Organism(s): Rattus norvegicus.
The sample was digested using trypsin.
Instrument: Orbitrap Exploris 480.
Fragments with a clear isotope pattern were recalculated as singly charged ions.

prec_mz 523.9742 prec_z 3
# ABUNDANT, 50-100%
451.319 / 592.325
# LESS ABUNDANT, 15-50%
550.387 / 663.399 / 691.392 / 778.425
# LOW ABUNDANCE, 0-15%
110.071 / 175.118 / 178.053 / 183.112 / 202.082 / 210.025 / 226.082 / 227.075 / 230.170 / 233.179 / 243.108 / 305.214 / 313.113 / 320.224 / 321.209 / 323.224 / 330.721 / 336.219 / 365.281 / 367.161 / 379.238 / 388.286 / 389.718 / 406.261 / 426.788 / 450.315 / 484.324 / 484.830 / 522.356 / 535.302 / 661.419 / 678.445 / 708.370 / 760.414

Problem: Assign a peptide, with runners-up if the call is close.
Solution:
1. (tmtpro)-TEGVSNQVK(tmtpro), probability 0.99

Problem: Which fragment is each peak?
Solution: internal SN 202.082; internal NQ 243.108; whole tag 305.214; b1 406.261; y1 451.319; b2 535.302; y2 550.387; b3 592.325; y3-NH3 661.419; a4 663.399; y3 678.445; b4 691.392; b5-H2O 760.414; b5 778.425

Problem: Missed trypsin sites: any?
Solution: Count: 0.

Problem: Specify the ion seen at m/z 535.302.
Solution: It is b2 at m/z 535.302: the first 2 residues (TE), charge 1+.